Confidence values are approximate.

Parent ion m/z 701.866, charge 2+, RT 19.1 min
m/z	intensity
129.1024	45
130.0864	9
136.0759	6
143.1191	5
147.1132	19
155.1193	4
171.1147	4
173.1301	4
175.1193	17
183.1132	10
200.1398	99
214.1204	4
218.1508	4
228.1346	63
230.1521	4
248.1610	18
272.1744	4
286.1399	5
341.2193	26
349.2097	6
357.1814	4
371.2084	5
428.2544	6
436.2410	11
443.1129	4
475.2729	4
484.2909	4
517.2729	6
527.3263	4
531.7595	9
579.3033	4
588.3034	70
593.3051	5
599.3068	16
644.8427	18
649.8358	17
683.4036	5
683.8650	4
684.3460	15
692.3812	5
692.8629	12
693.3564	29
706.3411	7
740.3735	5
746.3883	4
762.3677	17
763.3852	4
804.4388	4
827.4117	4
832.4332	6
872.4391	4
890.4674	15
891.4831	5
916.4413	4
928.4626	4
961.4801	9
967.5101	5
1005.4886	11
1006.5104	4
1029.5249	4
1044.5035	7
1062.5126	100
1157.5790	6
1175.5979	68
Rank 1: NLLGDKYYSTTK (0.99)
Molecular formula: C63H99N15O21
Theoretical neutral mass: 1401.7140 Da
Intensity explained: 77%
Cleavages seen: 11 of 11
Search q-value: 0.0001
Protein: MnmC-like methyltransferase domain-containing protein (MMP0703, Q6LZC6)
Species: Methanococcus maripaludis
Neutral mass: 1401.717 Da
Order not shown by the fragments: none
Matched peaks: y1-H2O (129.1024) | y1-NH3 (130.0864) | immonium Y (136.0759) | internal LG-CO (143.1191) | y1 (147.1132) | internal LG (171.1147) | a2 (200.1398) | b2 (228.1346) | y2-H2O (230.1521) | y2 (248.1610) | internal LGD (286.1399) | b3 (341.2193) | y3 (349.2097) | y4 (436.2410) | y9^2 (531.7595) | y10^2 (588.3034) | y5 (599.3068) | y11^2 (644.8427) | parent-H2O^2 (692.8629) | parent-NH3^2 (693.3564) | y6 (762.3677) | y7 (890.4674) | y8 (1005.4886) | y9-H2O (1044.5035) | y9 (1062.5126) | y10-H2O (1157.5790) | y10 (1175.5979)

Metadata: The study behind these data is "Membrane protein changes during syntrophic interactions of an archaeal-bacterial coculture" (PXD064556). The study's record names Nitratidesulfovibrio vulgaris str. Hildenborough and Methanococcus maripaludis S2. The sample: treatment: monoculture; material: whole cells; medium: CCMA medium, anaerobic, 37 °C; time: stationary phase. The digesting enzyme was trypsin. The instrument was Orbitrap Exploris 480, and the fragmentation method was HCD.